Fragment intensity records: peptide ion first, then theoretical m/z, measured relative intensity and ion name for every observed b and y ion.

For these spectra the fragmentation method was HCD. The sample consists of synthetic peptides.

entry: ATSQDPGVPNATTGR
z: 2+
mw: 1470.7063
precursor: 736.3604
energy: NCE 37
mz_values: [173.0921, 175.1190, 232.1404, 260.1241, 333.1881, 358.6879, 388.1827, 408.2221, 434.2358, 485.2592, 503.2096, 505.2729, 619.3158, 657.2839, 716.3686, 756.3522, 815.4370, 872.4584, 969.5112, 1084.5382, 1299.6288]
intensity_values: [9, 3, 2, 1, 3, 3, 1, 1, 3, 2, 3, 3, 3, 2, 83, 2, 4, 9, 100, 7, 1]
ann: ["b2", "y1", "y2", "b3", "y3", "y7 2+", "b4", "y8 2+", "y4", "y10 2+", "b5", "y5", "y6", "b7", "y7", "b8", "y8", "y9", "y10", "y11", "y13"]

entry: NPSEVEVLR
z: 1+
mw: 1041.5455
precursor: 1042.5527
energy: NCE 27
mz_values: [175.1190, 387.2714, 527.2460, 615.3824, 656.2886, 755.3570, 831.4570, 868.4411, 928.5098]
intensity_values: [75, 58, 44, 92, 71, 66, 100, 31, 24]
ann: ["y1", "y3", "b5", "y5", "b6", "b7", "y7", "b8", "y8"]

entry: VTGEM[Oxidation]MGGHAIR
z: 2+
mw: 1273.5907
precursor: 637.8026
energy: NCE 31
mz_values: [175.1190, 201.1234, 258.1448, 288.2030, 359.2401, 387.1874, 444.7126, 496.2990, 509.2339, 534.2228, 537.7446, 553.3205, 588.2684, 610.3420, 665.2633, 741.3824, 888.4178, 1017.4604, 1074.4819, 1175.5295]
intensity_values: [30, 28, 3, 13, 17, 12, 30, 9, 14, 4, 80, 19, 100, 77, 3, 58, 33, 6, 45, 7]
ann: ["y1", "b2", "b3", "y2", "y3", "b4", "y8 2+", "y4", "y9 2+", "b5", "y10 2+", "y5", "y11 2+", "y6", "b6", "y7", "y8", "y9", "y10", "y11"]

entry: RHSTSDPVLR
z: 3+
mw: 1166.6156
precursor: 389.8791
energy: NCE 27
mz_values: [175.1190, 191.1033, 241.6271, 242.6657, 288.2030, 294.1673, 342.6566, 381.1993, 387.2714, 482.2470, 484.3242, 569.2791, 599.3511, 684.3060, 686.3832, 787.4308]
intensity_values: [16, 2, 10, 60, 19, 22, 45, 11, 25, 3, 100, 11, 10, 35, 11, 3]
ann: ["y1", "b3 2+", "b4 2+", "y4 2+", "y2", "b2", "b6 2+", "b3", "y3", "b4", "y4", "b5", "y5", "b6", "y6", "y7"]

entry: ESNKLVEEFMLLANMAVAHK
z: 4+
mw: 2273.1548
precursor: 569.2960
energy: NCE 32
mz_values: [147.1128, 217.0819, 227.6423, 263.1608, 284.1717, 286.6556, 328.6811, 336.1898, 355.2088, 385.7025, 400.2194, 400.7111, 421.2211, 449.2422, 454.2773, 459.2198, 465.2324, 477.7631, 525.3143, 534.3051, 538.7666, 572.3038, 599.8254, 604.2868, 656.3549, 660.8289, 671.3723, 673.3596, 737.8809, 770.3978, 800.4149, 802.4022, 841.4349, 875.4312, 929.4575, 954.5189, 1067.6030, 1076.5259, 1198.6436, 1207.5664, 1320.6504]
intensity_values: [13, 3, 1, 1, 37, 1, 5, 1, 50, 15, 2, 1, 33, 3, 44, 10, 8, 63, 68, 67, 10, 19, 37, 7, 37, 4, 16, 21, 7, 61, 10, 6, 100, 1, 15, 50, 18, 11, 4, 7, 3]
ann: ["y1", "b2", "y4 2+", "y5 2+", "y2", "b5 2+", "y6 2+", "b6 2+", "y3", "y7 2+", "y11 3+", "b7 2+", "y8 2+", "y12 3+", "y4", "b4", "b8 2+", "y9 2+", "y5", "y10 2+", "b9 2+", "b5", "y11 2+", "b10 2+", "y6", "b11 2+", "b6", "y12 2+", "y13 2+", "y7", "b7", "y14 2+", "y8", "b15 2+", "b8", "y9", "y10", "b9", "y11", "b10", "b11"]

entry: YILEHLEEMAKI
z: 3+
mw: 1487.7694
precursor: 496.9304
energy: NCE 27
mz_values: [132.1019, 260.1969, 277.1547, 331.2340, 462.2745, 485.7549, 550.2762, 591.3171, 606.8183, 656.3402, 663.3603, 720.3597, 833.4437, 970.5026, 1027.5095, 1099.5452, 1229.5870]
intensity_values: [6, 7, 15, 4, 3, 23, 15, 5, 100, 2, 26, 7, 7, 5, 1, 3, 1]
ann: ["y1", "y2", "b2", "y3", "y4", "y8 2+", "y9 2+", "y5", "y10 2+", "b5", "y11 2+", "y6", "y7", "y8", "b8", "y9", "b10"]

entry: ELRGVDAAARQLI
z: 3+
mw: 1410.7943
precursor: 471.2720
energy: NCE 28
mz_values: [132.1019, 243.1339, 245.1860, 278.1661, 300.6950, 335.6796, 336.2136, 371.1981, 373.2445, 399.2350, 406.7167, 456.2565, 520.2858, 529.3456, 555.3250, 584.3151, 600.3828, 640.8571, 670.3519, 671.4199, 741.3890, 812.4261, 857.4839, 1039.5643]
intensity_values: [43, 1, 34, 1, 1, 4, 5, 9, 1, 3, 2, 2, 19, 18, 8, 100, 81, 100, 36, 37, 29, 6, 3, 1]
ann: ["y1", "b2", "y2", "b5 2+", "y5 2+", "b6 2+", "y6 2+", "b7 2+", "y3", "b3", "b8 2+", "b4", "b10 2+", "y4", "b5", "b11 2+", "y5", "b12 2+", "b6", "y6", "b7", "b8", "y8", "b10"]

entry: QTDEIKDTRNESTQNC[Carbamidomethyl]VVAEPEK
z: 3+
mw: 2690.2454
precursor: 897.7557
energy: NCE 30
mz_values: [147.1128, 230.1135, 373.2082, 474.1831, 502.2508, 573.2878, 587.2672, 587.2820, 672.3563, 771.4247, 823.8845, 830.3890, 880.9059, 931.4367, 931.4391, 931.4553, 960.9213, 988.9525, 1010.4554, 1045.4983, 1053.0000, 1059.9896, 1095.5082, 1109.5421, 1160.0295, 1174.0634, 1231.5768]
intensity_values: [16, 10, 100, 10, 5, 19, 5, 5, 11, 4, 8, 12, 6, 71, 71, 71, 5, 24, 11, 12, 46, 5, 4, 13, 19, 9, 21]
ann: ["y1", "b2", "y3", "b4", "y4", "y5", "b5", "y10 2+", "y6", "y7", "b14 2+", "b7", "b15 2+", "b8", "y16 2+", "y8", "b16 2+", "y17 2+", "b17 2+", "y9", "y18 2+", "b18 2+", "b19 2+", "y19 2+", "b20 2+", "y20 2+", "y21 2+"]

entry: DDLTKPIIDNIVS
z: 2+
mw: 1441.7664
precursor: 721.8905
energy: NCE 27
mz_values: [106.0499, 205.1183, 231.0612, 318.2024, 344.1452, 445.1929, 448.7580, 506.2715, 547.2722, 563.2930, 573.2878, 619.8350, 660.3563, 669.3692, 783.4247, 870.4931, 896.5088, 998.5881, 1011.5357, 1099.6357, 1125.5786, 1238.6627]
intensity_values: [1, 43, 8, 2, 12, 16, 3, 8, 1, 54, 4, 42, 2, 4, 13, 5, 19, 1, 22, 2, 100, 43]
ann: ["y1", "y2", "b2", "y3", "b3", "b4", "b8 2+", "b9 2+", "y5", "b10 2+", "b5", "b11 2+", "y6", "b12 2+", "b7", "y8", "b8", "y9", "b9", "y10", "b10", "b11"]

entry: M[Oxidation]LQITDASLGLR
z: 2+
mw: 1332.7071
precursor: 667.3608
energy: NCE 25
mz_values: [175.1190, 261.1267, 288.2030, 345.2245, 389.1853, 458.3085, 502.2694, 537.3011, 545.3406, 603.3171, 616.3777, 718.3440, 731.4046, 789.3811, 832.4523, 945.5364, 1073.5950, 1186.6790]
intensity_values: [6, 44, 1, 12, 63, 6, 24, 6, 14, 6, 16, 4, 29, 2, 100, 76, 69, 6]
ann: ["y1", "b2", "y2", "y3", "b3", "y4", "b4", "y10 2+", "y5", "b5", "y6", "b6", "y7", "b7", "y8", "y9", "y10", "y11"]

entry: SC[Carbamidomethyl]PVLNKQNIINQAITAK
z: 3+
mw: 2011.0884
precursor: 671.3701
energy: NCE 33
mz_values: [147.1128, 218.1499, 248.0699, 319.1976, 345.1227, 432.2816, 444.1911, 503.3188, 728.4175, 745.4203, 784.9596, 834.4938, 858.5043, 883.0201, 927.4717, 971.5884, 1041.5146, 1085.6313, 1154.5986, 1213.6899, 1341.7849, 1455.8278, 1568.9119]
intensity_values: [36, 17, 100, 64, 3, 22, 3, 24, 20, 64, 29, 10, 58, 58, 3, 9, 6, 29, 2, 22, 7, 8, 2]
ann: ["y1", "y2", "b2", "y3", "b3", "y4", "b4", "y5", "y13 2+", "y7", "y14 2+", "y15 2+", "y8", "y16 2+", "b8", "y9", "b9", "y10", "b10", "y11", "y12", "y13", "y14"]

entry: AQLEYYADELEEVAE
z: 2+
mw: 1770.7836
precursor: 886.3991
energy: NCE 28
mz_values: [148.0604, 200.1030, 219.0975, 313.1870, 318.1660, 442.2296, 447.2086, 605.2930, 689.3352, 768.3563, 839.3934, 954.4203, 1083.4629, 1196.5470, 1325.5896, 1454.6322]
intensity_values: [60, 51, 100, 33, 11, 33, 7, 32, 8, 27, 20, 16, 37, 25, 23, 32]
ann: ["y1", "b2", "y2", "b3", "y3", "b4", "y4", "b5", "y6", "b6", "b7", "b8", "b9", "b10", "b11", "b12"]

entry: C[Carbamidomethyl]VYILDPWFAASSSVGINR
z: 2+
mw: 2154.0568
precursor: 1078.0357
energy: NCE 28
mz_values: [175.1190, 260.1064, 289.1619, 402.2459, 423.1697, 459.2674, 536.2537, 558.3358, 645.3679, 649.3378, 696.3569, 732.3999, 753.8704, 764.3647, 810.4125, 819.4319, 861.4175, 890.4690, 948.4861, 961.5061, 1047.4968, 1108.5746, 1194.5652, 1265.6023, 1294.6538, 1336.6394, 1391.7067, 1506.7335, 1619.8176, 1732.9017, 1895.9650]
intensity_values: [3, 51, 10, 2, 100, 19, 62, 8, 7, 19, 7, 9, 2, 30, 1, 20, 1, 22, 5, 28, 3, 17, 5, 4, 6, 2, 97, 35, 13, 2, 1]
ann: ["y1", "b2", "y2", "y3", "b3", "y4", "b4", "y5", "y6", "b5", "y13 2+", "y7", "y14 2+", "b6", "y15 2+", "y8", "b7", "y9", "y17 2+", "y10", "b8", "y11", "b9", "b10", "y12", "b11", "y13", "y14", "y15", "y16", "y17"]